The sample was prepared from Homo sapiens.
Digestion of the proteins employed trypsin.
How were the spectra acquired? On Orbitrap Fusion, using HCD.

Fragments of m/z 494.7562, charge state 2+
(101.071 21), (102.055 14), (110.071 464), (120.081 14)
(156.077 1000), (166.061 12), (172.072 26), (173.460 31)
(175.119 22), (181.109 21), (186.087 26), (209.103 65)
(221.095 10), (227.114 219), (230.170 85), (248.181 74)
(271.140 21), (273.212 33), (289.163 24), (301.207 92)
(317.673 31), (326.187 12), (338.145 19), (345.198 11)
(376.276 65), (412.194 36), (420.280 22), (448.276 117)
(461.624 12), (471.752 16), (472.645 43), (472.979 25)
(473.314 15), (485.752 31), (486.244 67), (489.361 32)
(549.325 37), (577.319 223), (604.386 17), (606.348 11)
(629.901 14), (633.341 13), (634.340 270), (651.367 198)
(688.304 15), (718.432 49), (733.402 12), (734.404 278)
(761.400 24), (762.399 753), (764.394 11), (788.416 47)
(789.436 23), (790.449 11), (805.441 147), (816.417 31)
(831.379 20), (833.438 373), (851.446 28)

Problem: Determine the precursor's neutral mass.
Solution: The value is 987.498 Da, the product of (m/z − 1.00728) and 2.

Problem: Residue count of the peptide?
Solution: It has 7 residues.

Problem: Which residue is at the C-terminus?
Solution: It is histidine (H).

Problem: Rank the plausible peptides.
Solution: {"[+229.1629]-AFEGQAH": "very high"}

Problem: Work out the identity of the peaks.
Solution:
ion	m/z
imm. Q	101.071
imm. E	102.055
imm. H	110.071
imm. F	120.081
y1	156.077
int. GQ	186.087
y2-18	209.103
y2	227.114
tag ion	230.170
a1	273.212
b1	301.207
y3-17	338.145
y4	412.194
a2	420.280
b2	448.276
parent-18^2	485.752
parent-17^2	486.244
a3	549.325
b3	577.319
a4	606.348
b4	634.340
y6	688.304
a5	734.404
b5	762.399
a6	805.441
b6-17	816.417
b6	833.438